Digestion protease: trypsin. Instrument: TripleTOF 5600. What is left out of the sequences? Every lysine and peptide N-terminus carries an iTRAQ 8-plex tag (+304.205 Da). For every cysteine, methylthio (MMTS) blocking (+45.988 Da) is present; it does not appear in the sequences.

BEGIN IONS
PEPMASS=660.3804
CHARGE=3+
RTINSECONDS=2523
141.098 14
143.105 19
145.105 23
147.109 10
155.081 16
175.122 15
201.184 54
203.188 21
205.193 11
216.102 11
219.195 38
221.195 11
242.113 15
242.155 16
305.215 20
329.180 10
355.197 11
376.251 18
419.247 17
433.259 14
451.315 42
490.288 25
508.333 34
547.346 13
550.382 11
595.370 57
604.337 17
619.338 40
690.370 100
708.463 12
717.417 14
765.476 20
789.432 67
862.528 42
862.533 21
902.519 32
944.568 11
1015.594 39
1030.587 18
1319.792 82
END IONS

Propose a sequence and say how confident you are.
  NAEAVLQSPGLSGK (99%)

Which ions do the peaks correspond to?
451.32 [y1], 508.33 [y2], 595.37 [y3], 708.46 [y4], 765.48 [y5], 862.53 [y6], 490.29 [b2], 619.34 [b3], 690.37 [b4], 789.43 [b5], 902.52 [b6], 1030.59 [b7], 155.08 [int PG], 242.11 [int SPG], 329.18 [int LQS], 355.20 [int SPGL]

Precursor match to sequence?
The calculated m/z is 660.3842, so the error is -5.8 ppm.

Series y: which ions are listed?
y1, y2, y3, y4, y5 and y6.

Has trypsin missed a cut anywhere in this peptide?
No.

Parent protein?
Protein flightless-1 homolog (FLII, Q13045), residues 849 to 862.